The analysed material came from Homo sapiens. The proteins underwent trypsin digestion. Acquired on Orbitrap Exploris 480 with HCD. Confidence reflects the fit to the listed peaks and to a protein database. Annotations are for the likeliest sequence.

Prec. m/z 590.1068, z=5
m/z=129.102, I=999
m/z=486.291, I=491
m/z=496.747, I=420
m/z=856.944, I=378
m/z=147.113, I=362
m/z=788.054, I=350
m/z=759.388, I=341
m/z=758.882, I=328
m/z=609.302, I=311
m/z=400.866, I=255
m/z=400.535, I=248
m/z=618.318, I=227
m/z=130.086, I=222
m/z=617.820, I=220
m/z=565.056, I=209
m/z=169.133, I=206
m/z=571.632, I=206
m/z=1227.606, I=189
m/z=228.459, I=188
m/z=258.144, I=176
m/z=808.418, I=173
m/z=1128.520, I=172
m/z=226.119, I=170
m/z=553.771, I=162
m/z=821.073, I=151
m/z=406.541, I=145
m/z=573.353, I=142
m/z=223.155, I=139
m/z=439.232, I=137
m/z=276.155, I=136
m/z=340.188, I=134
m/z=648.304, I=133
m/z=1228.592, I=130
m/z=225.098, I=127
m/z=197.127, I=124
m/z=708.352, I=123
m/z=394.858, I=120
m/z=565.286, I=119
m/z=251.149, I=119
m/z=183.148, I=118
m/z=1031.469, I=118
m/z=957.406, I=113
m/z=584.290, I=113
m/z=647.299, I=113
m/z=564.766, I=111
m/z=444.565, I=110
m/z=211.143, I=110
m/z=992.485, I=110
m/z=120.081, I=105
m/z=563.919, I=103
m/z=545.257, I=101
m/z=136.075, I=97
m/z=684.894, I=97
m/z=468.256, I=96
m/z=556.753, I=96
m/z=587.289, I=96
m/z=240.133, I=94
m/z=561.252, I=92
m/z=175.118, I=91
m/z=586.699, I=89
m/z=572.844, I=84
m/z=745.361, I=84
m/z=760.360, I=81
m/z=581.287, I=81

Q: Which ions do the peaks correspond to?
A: 129.10 y1-H2O | 130.09 y1-NH3 | 147.11 y1 | 169.13 int. PV-CO | 183.15 int. PL-CO | 197.13 int. PV | 211.14 int. PL | 223.16 a2 | 251.15 b2 | 258.14 y2-H2O | 276.16 y2 | 340.19 int. PLE | 439.23 b7++ | 444.57 b11+++ | 486.29 y4 | 496.75 b8++ | 545.26 b9-NH3++ | 553.77 b9++ | 571.63 y15+++ | 586.70 prec-NH3^5 | 609.30 b10-NH3++ | 617.82 b10++ | 618.32 b10++ isotope | 708.35 y12++ | 758.88 y13++ | 759.39 y13++ isotope | 788.05 b20+++ | 808.42 y14++ | 821.07 b21+++ | 856.94 y15++ | 992.49 b8

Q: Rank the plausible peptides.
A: HIRLENNDNKPVTNSRDTQEVPLEK
Chance of being right: 99%

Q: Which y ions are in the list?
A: y1, y2, y4, y12, y13, y14 and y15.

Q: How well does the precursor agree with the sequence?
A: Calc. m/z 590.1064, error +0.7 ppm.